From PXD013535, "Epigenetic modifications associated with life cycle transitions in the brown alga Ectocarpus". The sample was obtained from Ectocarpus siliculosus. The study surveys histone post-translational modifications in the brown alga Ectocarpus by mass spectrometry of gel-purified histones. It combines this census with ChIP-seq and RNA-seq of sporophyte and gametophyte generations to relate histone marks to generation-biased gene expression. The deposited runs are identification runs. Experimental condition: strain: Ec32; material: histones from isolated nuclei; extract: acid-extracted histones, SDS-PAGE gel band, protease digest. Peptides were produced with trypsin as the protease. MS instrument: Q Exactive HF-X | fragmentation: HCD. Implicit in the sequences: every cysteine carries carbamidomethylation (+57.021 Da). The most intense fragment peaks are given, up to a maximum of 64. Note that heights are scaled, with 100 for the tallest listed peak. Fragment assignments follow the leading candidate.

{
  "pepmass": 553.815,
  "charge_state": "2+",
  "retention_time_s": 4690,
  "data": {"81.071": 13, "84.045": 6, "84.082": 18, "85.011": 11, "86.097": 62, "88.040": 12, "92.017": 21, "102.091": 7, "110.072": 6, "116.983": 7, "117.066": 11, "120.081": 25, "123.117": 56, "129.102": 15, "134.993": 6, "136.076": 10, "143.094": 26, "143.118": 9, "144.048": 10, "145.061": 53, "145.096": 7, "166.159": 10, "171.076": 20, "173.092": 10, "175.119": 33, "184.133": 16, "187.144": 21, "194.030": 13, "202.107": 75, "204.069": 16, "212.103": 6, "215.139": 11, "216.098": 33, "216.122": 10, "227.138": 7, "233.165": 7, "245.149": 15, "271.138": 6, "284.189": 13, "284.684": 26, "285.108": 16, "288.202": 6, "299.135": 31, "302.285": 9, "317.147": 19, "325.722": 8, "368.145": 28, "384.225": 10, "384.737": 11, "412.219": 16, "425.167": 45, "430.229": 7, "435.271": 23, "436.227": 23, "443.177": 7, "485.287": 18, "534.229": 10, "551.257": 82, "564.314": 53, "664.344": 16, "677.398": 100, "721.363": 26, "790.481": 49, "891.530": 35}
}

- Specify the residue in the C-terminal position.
  R (arginine).

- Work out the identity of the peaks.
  {"175.119": "y1 +R", "288.202": "y2 +L", "435.271": "y3 +F", "564.314": "y4 +E", "677.398": "y5 +L", "790.481": "y6 +L", "891.530": "y7 +T", "145.061": "b2 +SG", "216.098": "b3 +A", "317.147": "b4 +T", "430.229": "b5 +L", "299.135": "b4-18", "412.219": "b5-18", "117.066": "a2", "145.096": "internal-AT-28", "173.092": "internal-AT", "187.144": "internal-TL-28", "215.139": "internal-TL", "84.045": "imm(E-18)", "86.097": "imm(L/I)", "120.081": "imm(F)"}

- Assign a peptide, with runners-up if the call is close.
  SGATLLEFLR
Confidence: 0.99
Other contenders: none

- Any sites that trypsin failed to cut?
  Missed sites: 0.

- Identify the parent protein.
  5'-nucleotidase (Esi_0167_0081, D8LGH6), residues 354 to 363.

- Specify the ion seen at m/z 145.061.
  It is b2 at m/z 145.061: the first 2 residues (SG), charge 1+.

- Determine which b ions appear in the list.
  b2, b3, b4 and b5.